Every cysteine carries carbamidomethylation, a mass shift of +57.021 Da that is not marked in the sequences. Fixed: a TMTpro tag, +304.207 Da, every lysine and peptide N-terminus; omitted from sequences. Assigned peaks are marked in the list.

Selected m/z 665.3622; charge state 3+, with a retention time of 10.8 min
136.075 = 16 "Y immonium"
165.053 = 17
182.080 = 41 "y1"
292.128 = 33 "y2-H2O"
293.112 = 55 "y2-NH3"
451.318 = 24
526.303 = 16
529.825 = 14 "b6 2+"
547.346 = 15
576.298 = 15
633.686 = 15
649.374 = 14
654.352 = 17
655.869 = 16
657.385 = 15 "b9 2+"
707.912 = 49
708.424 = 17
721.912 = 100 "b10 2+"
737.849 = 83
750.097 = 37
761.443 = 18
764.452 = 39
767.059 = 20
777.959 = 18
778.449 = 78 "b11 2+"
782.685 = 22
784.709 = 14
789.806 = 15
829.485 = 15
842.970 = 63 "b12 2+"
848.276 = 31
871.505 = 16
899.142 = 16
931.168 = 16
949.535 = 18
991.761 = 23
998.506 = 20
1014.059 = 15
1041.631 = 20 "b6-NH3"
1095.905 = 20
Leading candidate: LELELRPTGEIEQY
How sure: 99%
Mods: only the fixed ones
Theoretical neutral mass: 1993.0693 Da
Error: -2.3 ppm
Matched intensity: 39%
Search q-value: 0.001
Protein: Apolipoprotein B-100 (APOB, P04114)
Location: 1001-1014
Protein's organism: Homo sapiens
Order not fixed by the main ion series: L1-R6, P7-G9

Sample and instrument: The sample was taken from Homo sapiens. Sample conditions: run type: fraction series; material: spinal cord tissue; extract: high-pH reversed-phase peptide fraction; fraction: 62. The enzyme used for digestion was trypsin. Run on Orbitrap Astral, fragmented with HCD.